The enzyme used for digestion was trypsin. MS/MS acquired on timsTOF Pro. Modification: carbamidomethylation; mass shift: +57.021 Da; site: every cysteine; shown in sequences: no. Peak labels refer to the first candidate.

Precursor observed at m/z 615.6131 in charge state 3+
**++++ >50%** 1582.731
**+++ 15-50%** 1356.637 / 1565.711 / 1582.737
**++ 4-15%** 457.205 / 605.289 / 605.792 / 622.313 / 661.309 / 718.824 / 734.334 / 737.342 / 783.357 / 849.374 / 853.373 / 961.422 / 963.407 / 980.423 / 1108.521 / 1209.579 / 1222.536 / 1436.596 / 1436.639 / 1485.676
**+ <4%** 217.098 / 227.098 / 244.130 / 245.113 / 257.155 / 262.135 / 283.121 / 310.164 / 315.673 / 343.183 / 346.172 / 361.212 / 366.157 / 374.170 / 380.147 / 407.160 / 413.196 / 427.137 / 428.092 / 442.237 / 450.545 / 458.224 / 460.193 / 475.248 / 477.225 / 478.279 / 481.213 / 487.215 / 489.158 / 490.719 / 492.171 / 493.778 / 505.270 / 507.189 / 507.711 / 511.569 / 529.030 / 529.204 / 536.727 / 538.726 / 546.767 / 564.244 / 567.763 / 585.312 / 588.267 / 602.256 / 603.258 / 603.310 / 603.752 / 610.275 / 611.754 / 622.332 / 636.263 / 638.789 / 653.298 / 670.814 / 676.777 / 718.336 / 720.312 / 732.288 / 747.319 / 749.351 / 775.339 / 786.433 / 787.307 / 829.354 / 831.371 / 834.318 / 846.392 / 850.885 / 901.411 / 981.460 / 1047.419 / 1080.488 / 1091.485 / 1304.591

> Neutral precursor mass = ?
1843.817 Da, where the mass equals 3 times (m/z − 1.00728).

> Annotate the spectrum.
y2 at 262.135, y3 at 361.212, y4 at 475.248, y5 at 622.313, y6 at 737.342, y8 at 980.423, y8++ at 490.719, y9 at 1108.521, y10 at 1209.579, y10++ at 605.289, y11 at 1356.637, y12 at 1485.676, y13 at 1582.737, y14++ at 849.374, b5 at 636.263, y2-H2O at 244.130, y2-NH3 at 245.113, y4-NH3 at 458.224, y6-NH3 at 720.312, y8-NH3 at 963.407, y12-H2O++ at 734.334, b9-NH3 at 1091.485, b10-H2O++ at 603.258, b10-NH3++ at 603.752, b11-H2O++ at 676.777, b13-H2O at 1565.711, b13-H2O++ at 783.357, internal-PEF at 374.170, internal-KQDD at 487.215, internal-DDFN at 492.171, internal-PEFTK at 603.310, y10++ iso1 at 605.792

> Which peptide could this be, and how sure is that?
FDPEFTKQDDFNVDK
P(correct): 0.99